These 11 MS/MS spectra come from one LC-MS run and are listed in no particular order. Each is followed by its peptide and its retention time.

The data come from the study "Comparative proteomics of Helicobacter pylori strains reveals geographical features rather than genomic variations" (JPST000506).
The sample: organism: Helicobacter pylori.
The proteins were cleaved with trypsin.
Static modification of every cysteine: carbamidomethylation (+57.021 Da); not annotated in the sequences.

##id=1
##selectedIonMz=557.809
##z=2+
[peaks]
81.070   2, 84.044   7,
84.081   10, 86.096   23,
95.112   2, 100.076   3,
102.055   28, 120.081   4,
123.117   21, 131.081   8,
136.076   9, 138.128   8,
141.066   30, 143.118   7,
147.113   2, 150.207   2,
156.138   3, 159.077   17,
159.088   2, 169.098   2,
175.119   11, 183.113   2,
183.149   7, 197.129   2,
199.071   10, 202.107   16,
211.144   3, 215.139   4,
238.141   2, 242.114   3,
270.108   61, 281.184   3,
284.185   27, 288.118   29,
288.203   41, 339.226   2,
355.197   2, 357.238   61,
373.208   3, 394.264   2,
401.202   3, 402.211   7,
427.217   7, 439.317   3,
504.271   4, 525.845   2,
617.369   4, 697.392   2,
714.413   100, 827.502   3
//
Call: ASEIPITDIR 0.99
Interpreted peaks:
- 714.413: y6
- 270.108: b3-H2O
- 288.203: y2
- 141.066: b2-H2O
- 288.118: b3
- 102.055: imm(E)
- 86.096: imm(L/I)
- 159.077: b2
- 175.119: y1
- 131.081: a2
- 183.149: internal IP-CO
- 427.217: internal SEIP
- 84.044: imm(E-H2O)
- 504.271: y4
- 215.139: internal IT
- 617.369: y5
- 373.208: a4
- 211.144: internal IP
- 827.502: y7
- 401.202: b4
- 697.392: y6-NH3
- 197.129: internal IT-H2O
Elution time: 19.1 minutes

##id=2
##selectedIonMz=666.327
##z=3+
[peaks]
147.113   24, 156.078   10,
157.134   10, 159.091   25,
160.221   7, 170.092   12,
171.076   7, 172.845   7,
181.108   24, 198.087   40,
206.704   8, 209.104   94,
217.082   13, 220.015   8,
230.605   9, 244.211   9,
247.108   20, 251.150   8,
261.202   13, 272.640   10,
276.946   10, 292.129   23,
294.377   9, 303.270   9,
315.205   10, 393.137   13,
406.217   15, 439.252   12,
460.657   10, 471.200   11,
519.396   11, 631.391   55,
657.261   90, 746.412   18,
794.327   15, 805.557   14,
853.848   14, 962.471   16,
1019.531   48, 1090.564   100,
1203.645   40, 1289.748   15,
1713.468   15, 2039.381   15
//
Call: HAFDADHIACIDNTIRK 0.99
Interpreted peaks:
- 1090.564: y9
- 209.104: b2
- 657.261: b6
- 631.391: y5
- 1019.531: y8
- 1203.645: y10
- 147.113: y1
- 181.108: a2
- 746.412: y6
- 794.327: b7
- 471.200: b4
- 251.150: internal HI
Elution time: 9.3 minutes

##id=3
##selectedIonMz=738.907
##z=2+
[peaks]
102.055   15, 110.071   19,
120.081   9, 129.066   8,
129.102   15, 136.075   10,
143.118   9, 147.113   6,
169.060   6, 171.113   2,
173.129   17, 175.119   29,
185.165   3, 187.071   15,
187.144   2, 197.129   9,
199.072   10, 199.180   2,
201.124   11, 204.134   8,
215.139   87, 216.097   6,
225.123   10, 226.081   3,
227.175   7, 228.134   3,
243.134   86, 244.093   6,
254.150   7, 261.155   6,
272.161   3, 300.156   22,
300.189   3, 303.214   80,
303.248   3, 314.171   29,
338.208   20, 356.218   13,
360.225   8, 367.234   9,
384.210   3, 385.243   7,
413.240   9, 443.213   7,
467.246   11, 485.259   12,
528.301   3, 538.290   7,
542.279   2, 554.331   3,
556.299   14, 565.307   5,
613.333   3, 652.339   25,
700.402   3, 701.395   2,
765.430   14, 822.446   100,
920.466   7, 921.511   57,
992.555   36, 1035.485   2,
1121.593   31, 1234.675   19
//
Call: EILEAVGISFDKR 0.99
Interpreted peaks:
- 822.446: y7
- 215.139: a2
- 243.134: b2
- 303.214: y2
- 921.511: y8
- 992.555: y9
- 1121.593: y10
- 314.171: internal LEA
- 175.119: y1
- 652.339: y5
- 300.156: internal EAV
- 338.208: b3-H2O
- 1234.675: y11
- 173.129: internal IS-CO
- 102.055: a1
- 765.430: y6
- 556.299: b5
- 356.218: b3
- 485.259: b4
- 201.124: internal IS
- 467.246: b4-H2O
- 225.123: b2-H2O
- 143.118: internal AV-CO
- 120.081: imm(F)
- 413.240: internal LEAV
- 538.290: b5-H2O
- 227.175: internal IL
- 565.307: y4
- 528.301: a5
- 228.134: internal AVG
- 199.180: internal IL-CO
- 171.113: internal AV
Elution time: 99.8 minutes

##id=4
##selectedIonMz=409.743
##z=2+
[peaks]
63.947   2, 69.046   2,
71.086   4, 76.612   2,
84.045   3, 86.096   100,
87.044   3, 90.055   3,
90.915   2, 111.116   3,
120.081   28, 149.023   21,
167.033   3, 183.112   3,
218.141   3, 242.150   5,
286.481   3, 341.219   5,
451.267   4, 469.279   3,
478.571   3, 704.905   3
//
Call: QVLQFIA 0.85; else something else 0.15
Interpreted peaks:
- 86.096: imm(L/I)
- 120.081: imm(F)
- 242.150: internal LQ
- 341.219: b3
- 451.267: b4-H2O
- 90.055: y1
- 469.279: b4
- 84.045: imm(Q-NH3)
Elution time: 112.9 minutes

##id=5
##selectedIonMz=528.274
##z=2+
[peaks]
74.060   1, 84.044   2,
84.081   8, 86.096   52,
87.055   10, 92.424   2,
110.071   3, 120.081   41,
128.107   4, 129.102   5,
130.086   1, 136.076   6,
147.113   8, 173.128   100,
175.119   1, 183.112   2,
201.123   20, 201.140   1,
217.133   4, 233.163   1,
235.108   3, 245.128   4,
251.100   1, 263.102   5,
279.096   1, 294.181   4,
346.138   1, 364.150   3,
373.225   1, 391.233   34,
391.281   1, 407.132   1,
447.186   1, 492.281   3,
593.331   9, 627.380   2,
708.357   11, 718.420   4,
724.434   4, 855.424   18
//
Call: SLFDTTPFK 0.99
Interpreted peaks:
- 173.128: a2
- 86.096: imm(L/I)
- 120.081: imm(F)
- 391.233: y3
- 201.123: b2
- 855.424: y7
- 708.357: y6
- 593.331: y5
- 147.113: y1
- 84.081: imm(K-NH3)
- 263.102: internal FD
- 129.102: y1-H2O
- 294.181: y2
- 245.128: internal PF
- 217.133: internal PF-CO
- 492.281: y4
- 364.150: internal FDT
- 235.108: internal FD-CO
- 183.112: b2-H2O
- 373.225: y3-H2O
- 74.060: imm(T)
- 130.086: y1-NH3
- 346.138: internal FDT-H2O
Elution time: 104.7 minutes

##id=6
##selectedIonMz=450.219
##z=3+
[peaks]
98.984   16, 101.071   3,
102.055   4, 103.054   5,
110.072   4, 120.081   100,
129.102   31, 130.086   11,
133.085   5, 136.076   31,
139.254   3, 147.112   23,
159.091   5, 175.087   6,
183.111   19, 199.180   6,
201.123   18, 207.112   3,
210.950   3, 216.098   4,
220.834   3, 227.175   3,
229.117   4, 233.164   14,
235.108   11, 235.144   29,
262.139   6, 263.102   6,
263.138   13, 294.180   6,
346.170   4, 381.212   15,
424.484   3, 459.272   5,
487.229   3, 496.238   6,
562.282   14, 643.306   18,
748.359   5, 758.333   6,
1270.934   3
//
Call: VYTNLDFDSFK 0.99
Interpreted peaks:
- 120.081: imm(F)
- 136.076: imm(Y)
- 129.102: y1-H2O
- 235.144: a2
- 147.112: y1
- 201.123: internal LD-CO
- 643.306: y5
- 381.212: y3
- 263.138: b2
- 130.086: y1-NH3
- 235.108: internal SF
- 758.333: y6
- 496.238: y4
- 263.102: internal DF
- 294.180: y2
- 229.117: internal LD
- 216.098: internal TN
- 207.112: internal SF-CO
Elution time: 104.1 minutes

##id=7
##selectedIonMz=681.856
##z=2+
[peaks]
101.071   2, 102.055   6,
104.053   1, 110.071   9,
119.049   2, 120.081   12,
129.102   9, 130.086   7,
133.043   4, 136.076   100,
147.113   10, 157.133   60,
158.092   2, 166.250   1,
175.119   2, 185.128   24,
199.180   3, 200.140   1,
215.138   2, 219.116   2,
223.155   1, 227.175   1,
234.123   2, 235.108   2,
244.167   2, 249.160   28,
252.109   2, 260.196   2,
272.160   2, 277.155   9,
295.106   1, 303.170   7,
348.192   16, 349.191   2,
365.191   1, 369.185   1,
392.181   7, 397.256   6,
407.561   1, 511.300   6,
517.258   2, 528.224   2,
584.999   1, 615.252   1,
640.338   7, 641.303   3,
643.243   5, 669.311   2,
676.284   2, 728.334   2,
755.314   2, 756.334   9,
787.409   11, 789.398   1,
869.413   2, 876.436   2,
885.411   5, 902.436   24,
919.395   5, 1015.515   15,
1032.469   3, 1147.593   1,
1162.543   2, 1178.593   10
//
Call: AIYLDFENHIK 0.99
Interpreted peaks:
- 136.076: imm(Y)
- 157.133: a2
- 249.160: internal IY-CO
- 902.436: y7
- 185.128: b2
- 348.192: b3
- 1015.515: y8
- 120.081: imm(F)
- 787.409: y6
- 147.113: y1
- 1178.593: y9
- 277.155: internal IY
- 129.102: y1-H2O
- 110.071: imm(H)
- 392.181: internal YLD
- 640.338: y5
- 130.086: y1-NH3
- 397.256: y3
- 102.055: imm(E)
- 511.300: y4
- 885.411: y7-NH3
- 252.109: internal NH
- 528.224: internal FENH
- 260.196: y2
- 365.191: internal NHI
Elution time: 77.1 minutes

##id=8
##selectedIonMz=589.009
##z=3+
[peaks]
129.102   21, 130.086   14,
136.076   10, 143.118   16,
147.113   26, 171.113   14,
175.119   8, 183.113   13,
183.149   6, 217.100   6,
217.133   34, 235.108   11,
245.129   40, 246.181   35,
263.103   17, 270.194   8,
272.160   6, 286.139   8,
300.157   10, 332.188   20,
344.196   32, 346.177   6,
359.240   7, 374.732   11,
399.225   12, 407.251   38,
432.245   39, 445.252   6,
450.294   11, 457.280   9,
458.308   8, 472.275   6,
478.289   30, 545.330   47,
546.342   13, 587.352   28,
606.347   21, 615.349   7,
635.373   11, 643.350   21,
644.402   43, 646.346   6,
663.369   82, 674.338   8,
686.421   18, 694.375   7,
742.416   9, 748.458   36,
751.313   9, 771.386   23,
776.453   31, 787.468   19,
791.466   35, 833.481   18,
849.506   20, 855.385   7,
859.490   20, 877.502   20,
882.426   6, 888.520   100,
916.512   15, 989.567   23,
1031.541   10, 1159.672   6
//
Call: RLHAQGITPFVIGEVK 0.99
Interpreted peaks:
- 888.520: y8
- 663.369: b6
- 545.330: y5
- 644.402: y6
- 245.129: internal PF
- 432.245: y4
- 407.251: b3
- 748.458: a7
- 791.466: y7
- 246.181: y2
- 217.133: internal PF-CO
- 344.196: internal PFV
- 776.453: b7
- 478.289: b4
- 147.113: y1
- 989.567: y9
- 129.102: y1-H2O
- 606.347: b5
- 859.490: b8-H2O
- 332.188: b6^2
- 877.502: b8
- 849.506: a8
- 143.118: internal GI-CO
- 171.113: internal GI
- 130.086: y1-NH3
- 399.225: internal VIGE
- 635.373: a6
- 450.294: a4
- 300.157: internal IGE
- 457.280: internal PFVI
- 286.139: internal GEV
- 270.194: b2
- 272.160: internal GIT
- 1159.672: y11
- 646.346: b6-NH3
- 346.177: internal TPF
Elution time: 49.7 minutes

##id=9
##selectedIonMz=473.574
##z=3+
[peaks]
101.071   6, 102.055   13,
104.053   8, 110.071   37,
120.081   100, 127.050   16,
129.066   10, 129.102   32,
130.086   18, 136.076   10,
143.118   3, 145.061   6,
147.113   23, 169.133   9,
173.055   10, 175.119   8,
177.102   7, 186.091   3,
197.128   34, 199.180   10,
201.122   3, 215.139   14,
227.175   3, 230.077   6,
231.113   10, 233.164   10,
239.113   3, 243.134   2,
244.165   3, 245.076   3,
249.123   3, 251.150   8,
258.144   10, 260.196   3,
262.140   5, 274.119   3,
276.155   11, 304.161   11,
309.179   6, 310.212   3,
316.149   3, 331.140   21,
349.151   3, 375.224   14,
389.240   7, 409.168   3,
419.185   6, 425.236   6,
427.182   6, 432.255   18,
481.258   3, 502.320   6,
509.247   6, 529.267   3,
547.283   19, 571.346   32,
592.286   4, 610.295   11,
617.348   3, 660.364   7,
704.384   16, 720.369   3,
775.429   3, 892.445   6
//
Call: EFLHTMLDERK 0.98
Interpreted peaks:
- 120.081: imm(F)
- 110.071: imm(H)
- 129.102: y1-H2O
- 147.113: y1
- 547.283: y4
- 432.255: y3
- 130.086: y1-NH3
- 102.055: a1
- 610.295: b5-H2O
- 104.053: imm(M)
- 660.364: y5
- 892.445: y7
- 509.247: b4-H2O
- 249.123: a2
- 529.267: y4-H2O
Elution time: 17.4 minutes

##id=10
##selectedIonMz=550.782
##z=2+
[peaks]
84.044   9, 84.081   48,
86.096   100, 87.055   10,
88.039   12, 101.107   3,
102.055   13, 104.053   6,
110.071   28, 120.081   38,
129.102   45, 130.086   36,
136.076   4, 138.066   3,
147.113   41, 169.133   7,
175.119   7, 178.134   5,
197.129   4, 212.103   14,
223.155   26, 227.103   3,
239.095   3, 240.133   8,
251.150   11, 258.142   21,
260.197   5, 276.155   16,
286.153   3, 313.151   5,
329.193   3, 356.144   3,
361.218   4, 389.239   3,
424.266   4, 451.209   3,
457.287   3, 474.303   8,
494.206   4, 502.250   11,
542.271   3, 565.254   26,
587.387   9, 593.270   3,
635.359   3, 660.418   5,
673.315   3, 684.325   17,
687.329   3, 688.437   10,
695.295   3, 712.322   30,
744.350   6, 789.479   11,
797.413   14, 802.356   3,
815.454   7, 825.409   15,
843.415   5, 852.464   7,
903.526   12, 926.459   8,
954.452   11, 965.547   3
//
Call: RMYNFLEK 0.99
Interpreted peaks:
- 86.096: imm(L/I)
- 84.081: imm(K-NH3)
- 129.102: y1-H2O
- 147.113: y1
- 120.081: imm(F)
- 130.086: y1-NH3
- 712.322: b5
- 565.254: b4
- 258.142: y2-H2O
- 684.325: a5
- 276.155: y2
- 825.409: b6
- 797.413: a6
- 102.055: imm(E)
- 954.452: b7
- 87.055: imm(N)
- 84.044: imm(E-H2O)
- 926.459: a7
- 104.053: imm(M)
- 136.076: imm(Y)
- 695.295: b5-NH3
- 389.239: y3
- 101.107: imm(K)
- 542.271: p-NH3^2
- 451.209: b3
Probable second peptide in the scan: VPNTTLISVR, charge 2, m/z 550.33; its peaks: y1 175.119, b2 197.129, y3 361.218, y4 474.303, y5 587.387, y6 688.437, y7 789.479, y8 903.526
Elution time: 0.6 minutes

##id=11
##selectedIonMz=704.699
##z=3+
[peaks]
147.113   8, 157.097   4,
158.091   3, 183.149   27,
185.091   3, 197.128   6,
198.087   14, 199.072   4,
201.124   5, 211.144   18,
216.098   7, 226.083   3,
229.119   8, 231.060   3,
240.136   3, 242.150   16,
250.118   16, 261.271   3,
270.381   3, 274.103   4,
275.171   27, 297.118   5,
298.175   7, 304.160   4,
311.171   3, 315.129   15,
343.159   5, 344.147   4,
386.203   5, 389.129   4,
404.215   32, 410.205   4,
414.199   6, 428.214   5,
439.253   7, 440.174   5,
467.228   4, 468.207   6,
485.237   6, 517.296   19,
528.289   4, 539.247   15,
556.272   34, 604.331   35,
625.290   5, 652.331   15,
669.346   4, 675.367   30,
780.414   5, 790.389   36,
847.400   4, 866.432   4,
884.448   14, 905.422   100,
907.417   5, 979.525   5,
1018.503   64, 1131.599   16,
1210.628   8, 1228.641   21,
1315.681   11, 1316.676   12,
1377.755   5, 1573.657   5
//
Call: AAVENAIQSPLLDDASIEGAK 0.99
Interpreted peaks:
- 905.422: y9
- 1018.503: y10
- 790.389: y8
- 604.331: y6
- 556.272: b6
- 404.215: y4
- 675.367: y7
- 183.149: internal PL-CO
- 275.171: y3
- 1228.641: y12
- 517.296: y5
- 211.144: internal PL
- 242.150: b3
- 1131.599: y11
- 315.129: internal ENA
- 539.247: b6-NH3
- 652.331: b7-NH3
- 198.087: internal QS-H2O
- 884.448: b9
- 1316.676: y13+i
- 1315.681: y13
- 147.113: y1
- 1210.628: y12-H2O
- 229.119: internal VE
- 216.098: internal QS
- 298.175: internal SPL
- 439.253: internal PLLD
- 414.199: internal AVEN
- 485.237: b5
- 468.207: b5-NH3
- 343.159: internal VEN
- 386.203: y4-H2O
- 428.214: internal ENAI
- 201.124: y2-NH3
- 297.118: internal ENA-H2O
- 866.432: b9-H2O
- 389.129: internal DDAS
- 467.228: b5-H2O
- 344.147: internal LDD
- 157.097: internal SP-CO
- 274.103: internal DAS
- 185.091: internal SP
- 231.060: internal DD
Elution time: 112.4 minutes